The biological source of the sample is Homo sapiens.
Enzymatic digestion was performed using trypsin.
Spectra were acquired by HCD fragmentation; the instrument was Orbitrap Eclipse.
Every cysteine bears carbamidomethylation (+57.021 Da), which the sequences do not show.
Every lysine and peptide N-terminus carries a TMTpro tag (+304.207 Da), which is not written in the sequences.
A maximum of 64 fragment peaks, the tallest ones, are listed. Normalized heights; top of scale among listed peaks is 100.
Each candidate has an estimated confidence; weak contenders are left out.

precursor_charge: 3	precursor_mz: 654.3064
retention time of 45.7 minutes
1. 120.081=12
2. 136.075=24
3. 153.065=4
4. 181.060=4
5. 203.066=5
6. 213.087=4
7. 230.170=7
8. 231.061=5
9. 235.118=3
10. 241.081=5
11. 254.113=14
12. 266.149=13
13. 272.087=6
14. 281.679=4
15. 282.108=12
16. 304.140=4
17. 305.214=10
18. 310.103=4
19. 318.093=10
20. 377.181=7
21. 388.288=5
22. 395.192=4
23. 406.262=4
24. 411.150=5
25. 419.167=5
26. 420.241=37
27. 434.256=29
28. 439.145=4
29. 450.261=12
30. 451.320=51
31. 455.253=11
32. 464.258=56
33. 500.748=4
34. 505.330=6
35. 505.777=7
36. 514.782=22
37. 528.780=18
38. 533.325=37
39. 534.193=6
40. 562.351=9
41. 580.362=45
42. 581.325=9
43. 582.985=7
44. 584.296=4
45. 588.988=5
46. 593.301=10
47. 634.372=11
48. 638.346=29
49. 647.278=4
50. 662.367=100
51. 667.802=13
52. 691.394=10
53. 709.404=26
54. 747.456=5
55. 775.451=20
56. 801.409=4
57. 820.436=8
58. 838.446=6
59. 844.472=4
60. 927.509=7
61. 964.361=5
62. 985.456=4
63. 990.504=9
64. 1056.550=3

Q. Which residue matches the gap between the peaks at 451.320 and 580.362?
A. The gap equals 129.042 and corresponds to glutamate (E), which has a residue mass of 129.043.

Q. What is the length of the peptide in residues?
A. 10 residues in total.

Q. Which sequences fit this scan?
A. DIEIS[Phospho]T[Phospho]EEEK 99%

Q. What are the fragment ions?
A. 281.679 y2-H2O++; 305.214 whole tag; 420.241 b1; 451.320 y1; 505.330 a2; 533.325 b2; 562.351 y2-H2O; 580.362 y2; 634.372 a3; 662.367 b3; 691.394 y3-H2O; 709.404 y3; 747.456 a4; 775.451 b4; 820.436 y4-H2O; 838.446 y4; 844.472 b5-H3PO4

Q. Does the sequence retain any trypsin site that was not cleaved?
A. The peptide contains none.

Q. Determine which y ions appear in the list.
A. y1, y2, y3 and y4.

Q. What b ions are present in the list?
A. b1, b2, b3 and b4.

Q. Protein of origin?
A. La-related protein 7 (LARP7, Q4G0J3), residues 333 to 342.